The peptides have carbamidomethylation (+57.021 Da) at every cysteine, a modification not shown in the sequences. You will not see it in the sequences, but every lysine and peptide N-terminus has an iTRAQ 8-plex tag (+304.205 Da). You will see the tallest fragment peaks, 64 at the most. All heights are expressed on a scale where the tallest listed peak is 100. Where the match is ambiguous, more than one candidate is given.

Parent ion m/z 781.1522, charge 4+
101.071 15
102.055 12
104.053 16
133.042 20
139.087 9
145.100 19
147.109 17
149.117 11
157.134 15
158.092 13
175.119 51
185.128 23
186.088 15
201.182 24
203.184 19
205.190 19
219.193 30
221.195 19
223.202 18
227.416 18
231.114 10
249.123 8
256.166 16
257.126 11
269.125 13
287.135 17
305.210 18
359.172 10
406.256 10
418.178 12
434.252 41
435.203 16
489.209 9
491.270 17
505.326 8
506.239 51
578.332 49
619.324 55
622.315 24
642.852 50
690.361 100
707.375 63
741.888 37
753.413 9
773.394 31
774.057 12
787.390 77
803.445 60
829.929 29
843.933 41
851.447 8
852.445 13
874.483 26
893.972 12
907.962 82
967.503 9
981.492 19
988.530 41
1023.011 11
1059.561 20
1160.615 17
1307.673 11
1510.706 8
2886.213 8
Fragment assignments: 101.071 is Imm-Q, 102.055 is Imm-E, 104.053 is Imm-M, 133.042 is Imm-C(cam), 157.134 is int(AL-CO), 158.092 is y1-NH3, 175.119 is y1, 185.128 is int(AL), 186.088 is int(AN), 231.114 is int(FT-H2O), 249.123 is int(FT), 256.166 is int(ALA), 257.126 is int(ANA), 287.135 is y2-NH3, 305.210 is cleaved tag, 406.256 is a1, 418.178 is y3-NH3, 434.252 is b1, 435.203 is y3, 489.209 is y4-NH3, 491.270 is b2, 506.239 is y4, 578.332 is b5++, 619.324 is y5, 622.315 is b3, 642.852 is b6++, 690.361 is y6, 707.375 is b7++, 787.390 is b8++, 803.445 is y7, 843.933 is b9++, 874.483 is y8, 907.962 is b10++, 981.492 is b11++, 988.530 is y9, 1023.011 is b12-H2O++, 1059.561 is y10, 1160.615 is y11, 1307.673 is y12
Suggested sequence: EGMTKEECLQFTANALALAMER (confidence 99%)
Modifications: only the fixed ones | Elemental formula: C119[13C]14H221N35[15N]2O42S3 | Calculated monoisotopic mass: 3120.5867 Da | Matched intensity: 74% | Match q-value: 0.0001 | Order not shown by the fragments: T4-K5, M20-E21

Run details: The sample was taken from Capra hircus. Protease for the digest: trypsin. Tandem mass spectra were obtained on Q Exactive HF.